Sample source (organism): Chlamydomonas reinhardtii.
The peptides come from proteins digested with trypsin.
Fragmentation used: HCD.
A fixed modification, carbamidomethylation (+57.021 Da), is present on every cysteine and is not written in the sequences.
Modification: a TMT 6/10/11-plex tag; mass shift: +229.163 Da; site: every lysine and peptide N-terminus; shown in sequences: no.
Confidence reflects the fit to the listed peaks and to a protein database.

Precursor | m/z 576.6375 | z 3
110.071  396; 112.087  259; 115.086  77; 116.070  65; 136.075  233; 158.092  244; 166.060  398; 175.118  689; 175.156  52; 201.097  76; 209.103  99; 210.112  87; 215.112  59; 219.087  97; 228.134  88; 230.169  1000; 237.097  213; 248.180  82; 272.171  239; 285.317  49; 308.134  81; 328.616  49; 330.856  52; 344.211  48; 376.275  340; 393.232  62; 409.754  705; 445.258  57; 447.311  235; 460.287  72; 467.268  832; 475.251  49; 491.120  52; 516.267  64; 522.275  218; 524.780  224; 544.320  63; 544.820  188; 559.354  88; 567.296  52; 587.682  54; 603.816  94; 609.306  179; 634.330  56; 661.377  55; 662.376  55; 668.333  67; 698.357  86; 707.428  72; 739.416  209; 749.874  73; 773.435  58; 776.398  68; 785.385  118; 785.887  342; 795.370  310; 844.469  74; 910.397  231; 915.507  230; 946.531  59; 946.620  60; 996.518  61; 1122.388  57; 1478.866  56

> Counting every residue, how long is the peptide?
11 residues.

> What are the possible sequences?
{"YESADDKQTGR": "99%"}

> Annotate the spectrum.
imm(R-17) 112.087
imm(Y) 136.075
y1-17 158.092
y1 175.118
y2-17 215.112
cleaved tag 230.169
b1 393.232
y5^2+ 409.754
y6^2+ 467.268
y7-17^2+ 516.267
b2 522.275
y7^2+ 524.780
y9^2+ 603.816
b3 609.306
b7^2+ 634.330
y10^2+ 668.333
b8^2+ 698.357
b5 795.370
b6 910.397

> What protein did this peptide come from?
Uncharacterized protein (CHLRE_12g513650v5, A8JHA7), residues 45 to 55.

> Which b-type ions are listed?
b1, b2, b3, b5, b6, b7 and b8.

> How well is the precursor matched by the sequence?
Expected m/z 576.6370; deviation +0.9 ppm.

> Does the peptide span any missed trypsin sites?
Cleavage did not occur after K7; the total is 1.